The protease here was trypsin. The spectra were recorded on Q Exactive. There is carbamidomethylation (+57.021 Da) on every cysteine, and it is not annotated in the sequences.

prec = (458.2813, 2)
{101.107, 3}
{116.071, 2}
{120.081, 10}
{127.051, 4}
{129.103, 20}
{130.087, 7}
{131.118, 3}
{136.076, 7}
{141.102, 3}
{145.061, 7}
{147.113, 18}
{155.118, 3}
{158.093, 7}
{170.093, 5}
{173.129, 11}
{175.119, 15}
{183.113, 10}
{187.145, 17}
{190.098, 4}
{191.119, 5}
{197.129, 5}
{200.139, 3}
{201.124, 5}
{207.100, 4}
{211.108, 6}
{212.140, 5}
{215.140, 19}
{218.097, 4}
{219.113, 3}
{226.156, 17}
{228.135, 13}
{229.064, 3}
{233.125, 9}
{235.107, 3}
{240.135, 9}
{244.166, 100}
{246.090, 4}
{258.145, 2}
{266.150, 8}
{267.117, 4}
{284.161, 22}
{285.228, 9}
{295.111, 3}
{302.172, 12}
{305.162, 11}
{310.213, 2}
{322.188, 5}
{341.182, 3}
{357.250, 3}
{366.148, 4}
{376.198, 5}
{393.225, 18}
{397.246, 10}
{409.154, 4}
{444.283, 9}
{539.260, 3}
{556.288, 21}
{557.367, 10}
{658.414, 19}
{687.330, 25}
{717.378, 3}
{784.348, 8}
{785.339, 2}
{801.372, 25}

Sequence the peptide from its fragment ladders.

Neutral mass 914.548 Da (precursor m/z 458.2813, 2+).

From a start of water plus a proton (19.018), the y ions read from the C-terminal end:
y1 147.113: +128.095 = K
y2 244.166: +97.053 = P
y3 357.250: +113.084 = L/I
y4 444.283: +87.033 = S
y5 557.367: +113.084 = L/I
y6 658.414: +101.047 = T
Subtract the last y ion from the whole peptide (MH+): 257.14 = possibly E + K, or R + T (order not shown)

b series, read from the N-terminus, beginning at a proton (1.007):
b2 145.061: +144.054 = possibly G + S (order not shown)
b3 258.145: +113.084 = L/I

That gives <144.054>LTLSLPK; these steps do not settle the rest. L is written for L/I.

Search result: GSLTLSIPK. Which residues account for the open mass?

144.054 Da is GS, whose residues add up to 144.053.
The whole peptide comes to 914.544 Da, against 914.548 measured.

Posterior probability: 99%
Fragment matches:
- y2, 244.166
- internal-SLT-H2O, 284.161
- y1-H2O, 129.103
- y6, 658.414
- y1, 147.113
- y2-H2O, 226.156
- internal-SLT, 302.172
- y5, 557.367
- b3-H2O, 240.135
- y4, 444.283
- y1-NH3, 130.087
- b2, 145.061
- b2-H2O, 127.051
- y3, 357.250
- Imm-K, 101.107
- b4-H2O, 341.182
- b3, 258.145
Probable co-eluting peptide: INMYAFR/2 at m/z 457.73, with y1 175.119, b2 228.135, y2 322.188, y3 393.225, y4 556.288, y5 687.330, y6 801.372